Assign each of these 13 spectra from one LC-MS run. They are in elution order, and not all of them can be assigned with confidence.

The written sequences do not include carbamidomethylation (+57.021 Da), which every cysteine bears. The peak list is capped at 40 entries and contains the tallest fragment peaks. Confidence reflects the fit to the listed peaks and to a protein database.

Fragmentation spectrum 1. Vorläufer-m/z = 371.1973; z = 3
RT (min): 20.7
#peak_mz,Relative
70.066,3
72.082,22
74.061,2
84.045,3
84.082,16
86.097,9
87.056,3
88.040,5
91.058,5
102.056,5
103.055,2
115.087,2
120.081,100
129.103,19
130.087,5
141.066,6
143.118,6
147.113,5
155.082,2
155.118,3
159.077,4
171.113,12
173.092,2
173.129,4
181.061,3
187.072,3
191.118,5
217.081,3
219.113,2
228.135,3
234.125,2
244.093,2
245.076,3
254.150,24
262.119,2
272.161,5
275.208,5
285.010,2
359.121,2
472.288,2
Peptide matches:
* FADENFIKK, 0.80
Observed mass: 1110.570 Da
Interpreted peaks: y1++ 74.061, imm(E-H2O) 84.045, imm(K-NH3) 84.082, imm(L/I) 86.097, imm(N) 87.056, imm(D) 88.040, imm(E) 102.056, imm(F) 120.081, y1-H2O 129.103, y1-NH3 130.087, y1 147.113, internal AD-CO 159.077, internal AD 187.072, a2 191.118, internal DE-CO 217.081, b2 219.113, internal NF-CO 234.125, internal EN 244.093, internal DE 245.076, internal NF 262.119, y2 275.208, internal DEN 359.121

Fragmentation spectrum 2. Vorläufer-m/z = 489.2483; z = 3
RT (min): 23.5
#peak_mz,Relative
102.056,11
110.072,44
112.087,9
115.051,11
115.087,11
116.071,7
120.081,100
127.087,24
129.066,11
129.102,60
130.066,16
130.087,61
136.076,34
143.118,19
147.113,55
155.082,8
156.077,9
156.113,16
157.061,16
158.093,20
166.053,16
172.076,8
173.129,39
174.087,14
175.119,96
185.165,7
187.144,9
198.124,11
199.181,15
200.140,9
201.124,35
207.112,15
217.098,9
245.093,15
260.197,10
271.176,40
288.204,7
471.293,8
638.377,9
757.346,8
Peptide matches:
* NSFNLEREDTIK, 0.60
Observed mass: 1464.723 Da
Interpreted peaks: imm(E) 102.056, imm(R-NH3) 112.087, imm(F) 120.081, y1-H2O 129.102, y1-NH3 130.087, y1 147.113, a2 174.087, y2 260.197

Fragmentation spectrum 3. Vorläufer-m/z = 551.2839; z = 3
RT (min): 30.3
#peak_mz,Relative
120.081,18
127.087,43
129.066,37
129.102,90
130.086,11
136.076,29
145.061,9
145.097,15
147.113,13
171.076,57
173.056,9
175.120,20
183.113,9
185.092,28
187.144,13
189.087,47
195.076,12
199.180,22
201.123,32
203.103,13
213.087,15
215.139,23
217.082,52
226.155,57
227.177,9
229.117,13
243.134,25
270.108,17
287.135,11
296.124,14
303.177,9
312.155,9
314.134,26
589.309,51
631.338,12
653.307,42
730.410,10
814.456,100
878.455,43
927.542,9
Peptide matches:
* TDLETTLPKPYM[+15.9949]AR, 0.90
Theoretical neutral mass: 1650.8287 Da; Backbone bonds with an ion: 4 of 13; Observed mass: 1650.830 Da; Residues the ladder does not order: T1-D2, L3-L7, P8-K9, P10-A13
Interpreted peaks: imm(Y) 136.076, y1 175.120, a2 189.087, b2 217.082, b3-H2O 312.155, y5-CH4SO 589.309, y5 653.307, y7-CH4SO 814.456, y7 878.455, y8-CH4SO 927.542

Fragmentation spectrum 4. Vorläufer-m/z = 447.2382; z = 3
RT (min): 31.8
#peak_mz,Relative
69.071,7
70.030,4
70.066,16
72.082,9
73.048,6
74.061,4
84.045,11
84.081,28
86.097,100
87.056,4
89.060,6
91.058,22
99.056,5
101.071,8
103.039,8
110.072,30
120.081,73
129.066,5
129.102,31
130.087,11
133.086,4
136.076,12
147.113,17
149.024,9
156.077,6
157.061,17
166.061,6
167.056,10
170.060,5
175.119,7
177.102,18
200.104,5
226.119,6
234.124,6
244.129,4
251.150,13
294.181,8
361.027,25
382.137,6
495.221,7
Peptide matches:
* GFDKNTIQAAFK, 0.60
Observed mass: 1338.693 Da
Interpreted peaks: y1++ 74.061, imm(Q-NH3) 84.045, imm(K-NH3) 84.081, imm(L/I) 86.097, imm(N) 87.056, imm(Q) 101.071, imm(F) 120.081, y1-H2O 129.102, y1-NH3 130.087, y1 147.113, a2 177.102, y2 294.181

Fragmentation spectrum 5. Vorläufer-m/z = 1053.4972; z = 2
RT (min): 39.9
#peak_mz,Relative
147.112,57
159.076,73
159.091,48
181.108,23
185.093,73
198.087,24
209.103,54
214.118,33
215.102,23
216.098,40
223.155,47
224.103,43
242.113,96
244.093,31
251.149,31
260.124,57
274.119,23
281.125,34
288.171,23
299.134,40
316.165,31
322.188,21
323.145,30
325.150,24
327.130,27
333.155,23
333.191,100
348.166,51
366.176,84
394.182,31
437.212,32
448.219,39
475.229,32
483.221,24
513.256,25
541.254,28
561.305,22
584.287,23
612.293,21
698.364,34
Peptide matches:
* SATGTTNETAAFANAHIDWK, 0.90
Theoretical neutral mass: 2104.9814 Da; Backbone bonds with an ion: 7 of 19; Observed mass: 2104.980 Da; Residues the ladder does not order: S1-A2, G4-A15
Interpreted peaks: y1 147.112, b2 159.076, imm(W) 159.091, b3-H2O 242.113, b3 260.124, b4-H2O 299.134, y2-NH3 316.165, internal AHI 322.188, internal NAH 323.145, internal FAN 333.155, y2 333.191, internal HID 366.176, internal ANAH 394.182, internal AHID 437.212, y3 448.219, y4 561.305, y5 698.364

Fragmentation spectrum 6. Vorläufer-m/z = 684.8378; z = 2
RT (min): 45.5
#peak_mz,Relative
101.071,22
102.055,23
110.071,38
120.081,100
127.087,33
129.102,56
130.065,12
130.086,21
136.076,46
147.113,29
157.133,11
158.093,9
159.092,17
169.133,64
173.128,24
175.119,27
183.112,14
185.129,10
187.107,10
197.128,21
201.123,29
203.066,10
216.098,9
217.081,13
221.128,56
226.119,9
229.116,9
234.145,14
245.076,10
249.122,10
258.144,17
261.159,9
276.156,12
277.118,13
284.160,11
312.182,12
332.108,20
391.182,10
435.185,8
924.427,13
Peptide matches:
* TFPVSAFEVDEK, 0.90
Theoretical neutral mass: 1367.6609 Da; Backbone bonds with an ion: 5 of 11; Observed mass: 1367.661 Da; Residues the ladder does not order: T1-F2, P3-V4, S5-V9
Interpreted peaks: imm(E) 102.055, imm(F) 120.081, y1-H2O 129.102, y1-NH3 130.086, y1 147.113, a2 221.128, b2 249.122, y2-H2O 258.144, y2 276.156, internal PVS 284.160, y3 391.182, internal SAFE 435.185, y8 924.427

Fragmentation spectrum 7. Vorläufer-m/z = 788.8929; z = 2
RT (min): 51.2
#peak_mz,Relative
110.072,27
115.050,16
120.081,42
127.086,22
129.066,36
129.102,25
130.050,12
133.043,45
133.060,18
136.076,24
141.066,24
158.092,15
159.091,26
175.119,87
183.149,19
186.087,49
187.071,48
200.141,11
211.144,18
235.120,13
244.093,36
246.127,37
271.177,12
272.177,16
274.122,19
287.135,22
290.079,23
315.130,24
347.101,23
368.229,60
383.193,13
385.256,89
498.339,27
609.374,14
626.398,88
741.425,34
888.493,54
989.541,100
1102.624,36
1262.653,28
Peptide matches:
* AGGECLTFDQLPLR, 0.99
Theoretical neutral mass: 1575.7715 Da; Backbone bonds with an ion: 11 of 13; Observed mass: 1575.771 Da; Residues the ladder does not order: A1-G2, P12-L13
Interpreted peaks: internal GG 115.050, imm(F) 120.081, b2 129.066, imm(C(cam)) 133.043, a3 158.092, y1 175.119, internal LP-CO 183.149, b3 186.087, internal GE 187.071, internal LP 211.144, internal DQ 244.093, internal CL-CO 246.127, y2-NH3 271.177, internal CL 274.122, a4 287.135, internal EC 290.079, b4 315.130, internal GEC 347.101, y3-NH3 368.229, y3 385.256, y4 498.339, y5-NH3 609.374, y5 626.398, y6 741.425, y7 888.493, y8 989.541, y9 1102.624, y10 1262.653

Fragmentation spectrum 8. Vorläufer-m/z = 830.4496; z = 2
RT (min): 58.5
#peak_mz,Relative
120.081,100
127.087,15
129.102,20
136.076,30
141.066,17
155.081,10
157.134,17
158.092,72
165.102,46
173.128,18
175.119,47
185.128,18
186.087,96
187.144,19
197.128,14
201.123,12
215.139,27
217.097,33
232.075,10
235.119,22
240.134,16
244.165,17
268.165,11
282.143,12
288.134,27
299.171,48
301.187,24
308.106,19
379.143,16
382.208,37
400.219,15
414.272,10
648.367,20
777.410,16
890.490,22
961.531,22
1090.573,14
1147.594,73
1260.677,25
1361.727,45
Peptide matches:
* NAITIGEALETSALTR, 0.99
Theoretical neutral mass: 1658.8839 Da; Backbone bonds with an ion: 10 of 15; Observed mass: 1658.885 Da; Residues the ladder does not order: N1-A2, T11-T15
Interpreted peaks: internal AI-CO 157.134, a2 158.092, y1 175.119, internal AI 185.128, b2 186.087, internal IT-CO 187.144, internal IT-H2O 197.128, internal IT 215.139, b3-NH3 282.143, b3 299.171, b4-H2O 382.208, b4 400.219, y6 648.367, y7 777.410, y8 890.490, y9 961.531, y10 1090.573, y11 1147.594, y12 1260.677, y13 1361.727

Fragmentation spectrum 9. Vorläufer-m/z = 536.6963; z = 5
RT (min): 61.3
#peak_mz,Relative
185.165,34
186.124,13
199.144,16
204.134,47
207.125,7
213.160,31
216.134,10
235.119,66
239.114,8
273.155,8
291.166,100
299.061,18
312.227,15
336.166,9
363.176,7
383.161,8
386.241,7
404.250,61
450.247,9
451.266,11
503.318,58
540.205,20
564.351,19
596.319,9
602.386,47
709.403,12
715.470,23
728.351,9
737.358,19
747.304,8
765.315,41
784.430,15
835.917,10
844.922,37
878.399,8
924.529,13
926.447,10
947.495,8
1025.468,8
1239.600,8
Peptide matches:
* SKPHTIFLPQHTDADYILVVLSGK, 0.90
Theoretical neutral mass: 2678.4432 Da; Backbone bonds with an ion: 11 of 23; Observed mass: 2678.445 Da; Residues the ladder does not order: S1-K2, P3-H4, T5-L8, P9-D15, G23-K24
Interpreted peaks: internal LV-CO 185.165, y2-H2O 186.124, internal VV 199.144, y2 204.134, internal PH-CO 207.125, internal LV 213.160, b2 216.134, internal PH 235.119, internal HT 239.114, y3-H2O 273.155, y3 291.166, internal LVV 312.227, internal PHT 336.166, internal PQH 363.176, y4-H2O 386.241, y4 404.250, b4 450.247, y5 503.318, internal PHTIF 596.319, y6 602.386, internal PHTIFL 709.403, y7 715.470, b15-H2O++ 835.917, b15++ 844.922, b8 924.529, b16++ 926.447

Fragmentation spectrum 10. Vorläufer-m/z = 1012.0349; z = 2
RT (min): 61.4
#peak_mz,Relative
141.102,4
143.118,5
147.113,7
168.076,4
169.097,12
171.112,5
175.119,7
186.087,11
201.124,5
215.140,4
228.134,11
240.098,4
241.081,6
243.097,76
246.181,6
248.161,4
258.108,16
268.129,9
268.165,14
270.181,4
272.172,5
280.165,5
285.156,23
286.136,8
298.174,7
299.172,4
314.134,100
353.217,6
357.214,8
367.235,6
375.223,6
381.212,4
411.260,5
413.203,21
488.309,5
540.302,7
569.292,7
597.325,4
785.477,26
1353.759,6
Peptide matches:
* [+42.0106]-AEAVQEPAVVSDPSLIEVK, 0.99
Theoretical neutral mass: 2022.0521 Da; Backbone bonds with an ion: 9 of 18; Observed mass: 2022.055 Da; Residues the ladder does not order: A1-E2, Q5-E6, P7-D12, P13-L15
Interpreted peaks: internal PA-CO 141.102, internal AV-CO 143.118, y1 147.113, internal PA 169.097, internal AV 171.112, internal SL 201.124, internal VQ 228.134, internal QE-H2O 240.098, b2 243.097, y2 246.181, internal QE 258.108, internal PAV 268.165, internal AVV 270.181, internal PSL-H2O 280.165, a3 286.136, internal PSL 298.174, internal AVQ 299.172, b3 314.134, y3-H2O 357.214, internal PAVV 367.235, y3 375.223, internal PSLI 411.260, b4 413.203, y4 488.309, internal PSLIE 540.302, internal PAVVSD 569.292, y7 785.477, y13 1353.759

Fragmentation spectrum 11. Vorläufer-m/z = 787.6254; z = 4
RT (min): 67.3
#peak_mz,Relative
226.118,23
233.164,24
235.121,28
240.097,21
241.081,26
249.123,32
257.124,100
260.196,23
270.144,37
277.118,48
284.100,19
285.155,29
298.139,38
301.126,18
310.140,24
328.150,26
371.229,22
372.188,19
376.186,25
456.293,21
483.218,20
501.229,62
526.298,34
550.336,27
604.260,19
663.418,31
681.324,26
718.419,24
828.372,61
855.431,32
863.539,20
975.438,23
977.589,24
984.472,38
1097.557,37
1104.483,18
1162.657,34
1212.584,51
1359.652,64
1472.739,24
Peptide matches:
* DKGAEPTEFEESVGQALFDLENTNHELK, 0.90
Theoretical neutral mass: 3146.4680 Da; Backbone bonds with an ion: 13 of 27; Observed mass: 3146.472 Da; Residues the ladder does not order: D1-A4, P6-E8, E11-A16, N22-N24, H25-E26, L27-K28
Interpreted peaks: b2-H2O 226.118, internal EF-CO 249.123, internal GQA 257.124, y2 260.196, internal EF 277.118, internal VGQ 285.155, internal AEP 298.139, internal EPT-H2O 310.140, internal EPT 328.150, y3-H2O 371.229, b4 372.188, internal LFD 376.186, b5-H2O 483.218, b5 501.229, y4 526.298, internal PTEFE 604.260, b7-H2O 681.324, b8 828.372, y7 855.431, b9 975.438, y8 984.472, y9 1097.557, b10 1104.483, y10 1212.584, y11 1359.652, y12 1472.739

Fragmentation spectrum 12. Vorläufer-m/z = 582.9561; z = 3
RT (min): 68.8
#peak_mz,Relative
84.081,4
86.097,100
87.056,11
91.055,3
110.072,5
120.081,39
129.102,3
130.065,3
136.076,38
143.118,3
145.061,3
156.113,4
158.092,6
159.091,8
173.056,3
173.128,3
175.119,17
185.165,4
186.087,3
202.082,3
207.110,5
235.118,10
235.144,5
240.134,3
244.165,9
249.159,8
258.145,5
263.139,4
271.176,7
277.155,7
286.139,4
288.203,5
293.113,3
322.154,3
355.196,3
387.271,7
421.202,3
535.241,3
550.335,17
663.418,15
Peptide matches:
* WYEIASFPSFFQPK, 0.60
Observed mass: 1745.846 Da
Interpreted peaks: imm(K-NH3) 84.081, imm(L/I) 86.097, imm(F) 120.081, y1-H2O 129.102, imm(Y) 136.076, imm(W) 159.091, y2 244.165, internal YE 293.113, a2 322.154, y3-NH3 355.196

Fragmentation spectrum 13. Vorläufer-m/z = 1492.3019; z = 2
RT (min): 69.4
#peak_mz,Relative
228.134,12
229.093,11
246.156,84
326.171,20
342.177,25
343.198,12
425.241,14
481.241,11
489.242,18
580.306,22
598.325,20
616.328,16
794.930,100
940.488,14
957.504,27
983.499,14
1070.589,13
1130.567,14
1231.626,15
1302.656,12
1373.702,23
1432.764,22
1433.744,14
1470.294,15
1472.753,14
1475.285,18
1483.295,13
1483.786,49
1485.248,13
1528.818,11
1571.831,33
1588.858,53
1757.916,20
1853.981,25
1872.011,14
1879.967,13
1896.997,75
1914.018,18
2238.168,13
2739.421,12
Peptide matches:
* LAGTSSVINNLPLDVVAATFNLQRNEAR, 0.90
Theoretical neutral mass: 2982.5887 Da; Backbone bonds with an ion: 7 of 27; Observed mass: 2982.589 Da; Residues the ladder does not order: L1-T4, S5-V7, I8-N10, P12-D14, V15-R24, N25-E26, A27-R28
Interpreted peaks: internal IN 228.134, internal NN 229.093, y2 246.156, internal PLD 326.171, internal INN 342.177, b4 343.198, internal PLDV 425.241, y4 489.242, b7-H2O 598.325, b7 616.328, y14++ 794.930, b10 957.504, y8-NH3 983.499, b11 1070.589, y9-NH3 1130.567, y10-NH3 1231.626, y11-NH3 1302.656, y12-NH3 1373.702, y13-NH3 1472.753, prec-H2O++ 1483.295, prec-NH3++ 1483.786, y14-NH3 1571.831, y14 1588.858, y17-NH3 1896.997, y17 1914.018, y20-NH3 2238.168

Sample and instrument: Proteolytic enzyme: trypsin. MS2 fragmentation method: HCD.